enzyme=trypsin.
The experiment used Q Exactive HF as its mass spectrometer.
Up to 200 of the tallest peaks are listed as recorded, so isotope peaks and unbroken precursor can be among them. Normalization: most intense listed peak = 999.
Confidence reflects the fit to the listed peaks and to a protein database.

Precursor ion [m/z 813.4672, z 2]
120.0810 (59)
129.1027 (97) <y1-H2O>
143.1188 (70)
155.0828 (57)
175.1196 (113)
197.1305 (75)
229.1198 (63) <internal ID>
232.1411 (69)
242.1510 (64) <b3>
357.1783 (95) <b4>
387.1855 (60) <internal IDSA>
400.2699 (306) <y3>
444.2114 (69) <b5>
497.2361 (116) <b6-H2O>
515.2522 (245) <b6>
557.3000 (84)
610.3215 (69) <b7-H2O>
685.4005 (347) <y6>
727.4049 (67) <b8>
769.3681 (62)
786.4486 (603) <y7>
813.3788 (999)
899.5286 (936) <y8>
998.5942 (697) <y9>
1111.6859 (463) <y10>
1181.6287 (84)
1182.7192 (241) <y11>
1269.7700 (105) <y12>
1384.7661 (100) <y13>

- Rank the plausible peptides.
  AGIDSALVLTGIDRPK [almost certain]

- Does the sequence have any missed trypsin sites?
  None present.

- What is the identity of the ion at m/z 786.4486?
  Ion y7 is the peak at m/z 786.4486: the last 7 residues (TGIDRPK), charge 1+.

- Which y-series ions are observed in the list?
  y3, y6, y7, y8, y9, y10, y11, y12 and y13.

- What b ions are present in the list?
  b3, b4, b5, b6 and b8.